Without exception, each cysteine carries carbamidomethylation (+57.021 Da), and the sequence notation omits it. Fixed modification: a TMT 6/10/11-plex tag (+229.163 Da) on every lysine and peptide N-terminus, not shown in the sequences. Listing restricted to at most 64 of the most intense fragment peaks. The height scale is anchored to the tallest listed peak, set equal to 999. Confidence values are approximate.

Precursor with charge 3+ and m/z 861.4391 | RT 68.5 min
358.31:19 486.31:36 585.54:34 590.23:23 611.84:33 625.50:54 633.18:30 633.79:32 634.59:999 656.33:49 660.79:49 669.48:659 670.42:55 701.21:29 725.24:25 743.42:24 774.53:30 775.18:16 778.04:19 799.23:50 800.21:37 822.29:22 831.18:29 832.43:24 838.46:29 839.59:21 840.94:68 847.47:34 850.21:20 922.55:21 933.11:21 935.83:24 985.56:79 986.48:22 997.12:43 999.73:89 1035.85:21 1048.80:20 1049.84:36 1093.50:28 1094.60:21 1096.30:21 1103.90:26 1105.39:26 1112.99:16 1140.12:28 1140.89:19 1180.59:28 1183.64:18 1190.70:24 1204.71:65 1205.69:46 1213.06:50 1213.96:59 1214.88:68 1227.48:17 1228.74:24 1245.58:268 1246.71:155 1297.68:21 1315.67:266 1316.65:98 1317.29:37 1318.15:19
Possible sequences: no confident match
Neutral mass: 2581.295 Da

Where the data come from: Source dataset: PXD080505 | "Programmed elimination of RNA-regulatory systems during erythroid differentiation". The study's record names Homo sapiens and Mus musculus. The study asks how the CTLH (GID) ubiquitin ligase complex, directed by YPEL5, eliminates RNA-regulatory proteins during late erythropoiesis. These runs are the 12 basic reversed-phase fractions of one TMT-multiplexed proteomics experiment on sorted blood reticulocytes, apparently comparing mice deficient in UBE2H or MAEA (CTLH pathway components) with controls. Experimental condition: material: sorted blood reticulocytes; method: TMT multiplexed, SPS-MS3 with FAIMS; fraction: BPRP fraction 12. Proteolysis was carried out with trypsin. The fragmentation method was CID. Fragment tolerance: 0.5 m/z.